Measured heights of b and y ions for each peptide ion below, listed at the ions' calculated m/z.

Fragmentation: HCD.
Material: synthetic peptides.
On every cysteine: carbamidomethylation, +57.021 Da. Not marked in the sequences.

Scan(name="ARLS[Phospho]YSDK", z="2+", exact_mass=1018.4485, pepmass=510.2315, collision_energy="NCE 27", masses=[147.113,228.146,262.140,341.230,349.172,508.228,512.235,758.323,873.350], heights=[1000,180,430,100,250,100,450,150,490], annotation=["y_1","b_2","y_2","b_3","y_3","b_4","y_4","b_6","b_7"])

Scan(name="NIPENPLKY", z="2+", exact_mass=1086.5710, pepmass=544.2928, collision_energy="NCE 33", masses=[182.081,228.134,310.176,325.187,423.260,430.729,454.230,520.313,634.356,763.398,860.451], heights=[60,180,130,70,10,300,20,260,150,50,1000], annotation=["y_1","b_2","y_2","b_3","y_3","y_7(2+)","b_4","y_4","y_5","y_6","y_7"])

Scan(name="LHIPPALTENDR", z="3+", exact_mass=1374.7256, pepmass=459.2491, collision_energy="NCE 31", masses=[175.119,251.150,279.674,290.146,315.192,317.643,364.234,404.189,461.287,506.757,533.231,629.377,634.279,742.461,747.363,818.400,915.453], heights=[270,530,40,40,20,60,760,360,130,20,500,450,1000,80,160,60,10], annotation=["y_1","b_2","b_5(2+)","y_2","b_6(2+)","y_5(2+)","b_3","y_3","b_4","y_9(2+)","y_4","b_6","y_5","b_7","y_6","y_7","y_8"])

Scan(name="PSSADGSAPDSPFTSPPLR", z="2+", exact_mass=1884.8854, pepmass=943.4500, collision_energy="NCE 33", masses=[175.119,185.092,272.124,343.161,385.256,458.188,482.309,515.210,569.341,602.242,607.314,642.833,670.388,673.279,817.457,885.358,914.509,972.391,1001.541,1116.568,1213.621,1284.658,1371.690,1428.712,1543.739,1614.776,1701.808], heights=[50,120,100,90,40,320,370,40,150,50,40,20,80,90,30,30,280,20,450,60,1000,200,70,150,50,20,10], annotation=["y_1","b_2","b_3","b_4","y_3","b_5","y_4","b_6","y_5","b_7","y_11(2+)","y_12(2+)","y_6","b_8","y_7","b_10","y_8","b_11","y_9","y_10","y_11","y_12","y_13","y_14","y_15","y_16","y_17"])

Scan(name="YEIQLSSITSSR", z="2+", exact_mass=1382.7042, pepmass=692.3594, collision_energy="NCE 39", masses=[175.119,262.151,293.113,349.183,406.197,450.231,534.256,563.315,650.347,737.379,850.463,978.521,1091.605,1220.648], heights=[300,50,1000,90,110,180,30,80,230,680,560,360,200,30], annotation=["y_1","y_2","b_2","y_3","b_3","y_4","b_4","y_5","y_6","y_7","y_8","y_9","y_10","y_11"])

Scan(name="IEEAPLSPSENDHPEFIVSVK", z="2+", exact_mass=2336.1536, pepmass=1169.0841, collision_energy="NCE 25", masses=[243.134,333.213,372.177,432.282,443.214,653.350,740.383,799.396,842.912,918.529,947.981,983.499,1048.021,1055.588,1419.639,1597.786,1684.818,1894.954], heights=[67,133,133,67,133,67,200,133,133,200,1000,267,133,67,67,400,133,67], annotation=["b_2","y_3","b_3","y_4","b_4","b_6","b_7","y_14(2+)","y_15(2+)","y_8","y_17(2+)","y_18(2+)","y_19(2+)","y_9","b_13","y_14","y_15","y_17"])

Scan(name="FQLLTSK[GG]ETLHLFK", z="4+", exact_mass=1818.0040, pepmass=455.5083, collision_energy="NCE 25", masses=[147.113,272.666,276.134,294.181,377.217,379.732,389.218,406.228,407.265,439.910,444.253,477.605,502.302,515.300,544.324,557.986,558.307,565.322,603.350,608.838,657.408,659.362,690.382,715.904,758.456,772.446,887.499], heights=[90,60,680,110,70,60,340,150,110,280,160,150,150,300,130,50,50,220,60,560,50,1000,20,300,70,20,80], annotation=["y_1","y_4(2+)","b_2","y_2","y_8(3+)","y_6(2+)","b_3","y_9(3+)","y_3","y_10(3+)","y_7(2+)","y_11(3+)","b_4","y_12(3+)","y_4","y_13(3+)","b_13(3+)","y_8(2+)","b_5","y_9(2+)","y_5","y_10(2+)","b_6","y_11(2+)","y_6","y_12(2+)","y_7"])

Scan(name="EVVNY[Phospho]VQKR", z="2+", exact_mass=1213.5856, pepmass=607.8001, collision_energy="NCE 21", masses=[175.119,229.118,303.214,328.187,431.272,444.210,493.745,530.341,543.279,685.259,773.371,784.328,887.414,986.482,1040.481], heights=[100,250,30,90,80,250,1000,130,170,20,120,30,310,290,50], annotation=["y_1","b_2","y_2","b_3","y_3","y_6(2+)","y_7(2+)","y_4","y_8(2+)","b_5","y_5","b_6","y_6","y_7","b_8"])

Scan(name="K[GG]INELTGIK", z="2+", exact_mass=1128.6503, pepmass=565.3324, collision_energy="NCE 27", masses=[147.113,260.197,317.218,356.229,418.266,470.272,531.350,599.315,660.393,712.399,774.436,813.446,870.468,887.520,983.552], heights=[160,20,100,340,140,50,100,30,120,60,1000,50,90,200,100], annotation=["y_1","y_2","y_3","b_2","y_4","b_3","y_5","b_4","y_6","b_5","y_7","b_6","b_7","y_8","b_8"])

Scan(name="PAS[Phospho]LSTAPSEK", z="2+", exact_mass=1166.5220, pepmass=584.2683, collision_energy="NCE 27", masses=[147.113,169.097,276.155,336.096,363.187,449.180,460.240,531.277,536.212,632.325,637.259,708.296,719.357,832.441,999.439,1021.424,1070.477], heights=[190,480,90,310,90,20,950,280,60,340,20,50,1000,310,340,20,150], annotation=["y_1","b_2","y_2","b_3","y_3","b_4","y_4","y_5","b_5","y_6","b_6","b_7","y_7","y_8","y_9","b_10","y_10"])

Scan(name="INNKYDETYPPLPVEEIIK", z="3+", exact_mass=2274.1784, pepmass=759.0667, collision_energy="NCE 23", masses=[414.247,489.730,567.842,571.262,619.788,649.374,827.487,978.453,1037.624,1134.677,1141.516], heights=[20,20,1000,30,20,20,80,50,100,130,200], annotation=["y_7(2+)","b_8(2+)","y_10(2+)","b_9(2+)","b_10(2+)","y_11(2+)","y_7","b_8","y_9","y_10","b_9"])

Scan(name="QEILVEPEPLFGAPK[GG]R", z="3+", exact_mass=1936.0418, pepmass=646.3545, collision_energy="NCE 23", masses=[175.119,257.658,258.108,293.177,321.688,371.193,395.222,484.277,500.290,514.310,564.812,583.345,585.347,613.338,642.368,677.859,712.388,727.394,783.936,789.437,809.440,840.478,902.521,938.483,999.573,1148.620,1225.669], heights=[20,40,100,10,20,70,160,90,1000,290,10,150,110,430,700,310,290,190,150,480,10,90,80,350,210,100,30], annotation=["y_1","y_3(2+)","b_2","y_4(2+)","y_5(2+)","b_3","y_6(2+)","b_4","y_8(2+)","y_3","y_9(2+)","b_5","y_4","y_10(2+)","y_5","y_11(2+)","b_6","y_12(2+)","y_13(2+)","y_6","b_7","y_14(2+)","y_7","b_8","y_8","b_10","y_10"])

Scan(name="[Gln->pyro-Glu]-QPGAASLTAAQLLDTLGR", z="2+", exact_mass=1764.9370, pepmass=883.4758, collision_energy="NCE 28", masses=[175.119,209.092,232.140,266.114,337.151,345.224,408.188,446.272,495.220,561.299,608.304,674.383,709.352,715.404,780.389,787.467,851.426,915.526,979.484,986.563,1057.600,1092.568,1158.648,1205.652,1271.732,1358.764,1429.801], heights=[70,40,290,20,900,100,1000,190,420,420,90,270,210,10,50,310,140,410,20,540,530,180,960,30,380,510,100], annotation=["y_1","b_2","y_2","b_3","b_4","y_3","b_5","y_4","b_6","y_5","b_7","y_6","b_8","y_14(2+)","b_9","y_7","b_10","y_8","b_11","y_9","y_10","b_12","y_11","b_13","y_12","y_13","y_14"])